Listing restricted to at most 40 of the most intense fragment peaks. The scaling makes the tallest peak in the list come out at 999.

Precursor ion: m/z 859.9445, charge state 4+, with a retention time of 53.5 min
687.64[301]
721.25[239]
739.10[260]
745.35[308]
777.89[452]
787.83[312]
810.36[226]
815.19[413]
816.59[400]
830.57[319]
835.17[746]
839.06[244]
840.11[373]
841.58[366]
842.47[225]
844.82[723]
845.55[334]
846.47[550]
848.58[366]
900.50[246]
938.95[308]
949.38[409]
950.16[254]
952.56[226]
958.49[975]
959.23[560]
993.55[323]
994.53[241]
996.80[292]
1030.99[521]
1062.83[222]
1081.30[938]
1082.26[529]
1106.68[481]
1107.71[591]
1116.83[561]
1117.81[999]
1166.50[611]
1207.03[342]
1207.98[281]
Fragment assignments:
841.58 y_7
949.38 y_16++
1030.99 y_17++
687.64 y_17+++
1081.30 y_18++
721.25 y_18+++
1116.83 y_19++
1166.50 y_20++
958.49 y_25+++
993.55 b_9
1106.68 b_10
1207.03 b_21++
842.47 y_7 13C
994.53 b_9 13C
Ranking:
#1 SLNHILAEDIVATYDIPRFDKSPYDGFAIR, fairly high, 90%
PTMs: none
Formula: C157H238N40O47
Intensity explained: 38%
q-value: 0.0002
Species: Staphylococcus aureus
Order not shown by the fragments: S1-I5, L6-D9, D15-K21, S22-P23, Y24-R30

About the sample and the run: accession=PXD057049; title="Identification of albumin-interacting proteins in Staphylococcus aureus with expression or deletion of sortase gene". The sample analysed here came from Staphylococcus aureus. Sample conditions: genotype: wild type; treatment: albumin bait; extract: albumin pull-down. Proteins were subjected to digestion with trypsin. Fragmentation: CID; instrument: LTQ Orbitrap Elite. Fragment masses are of low resolution, good to about 0.5 m/z.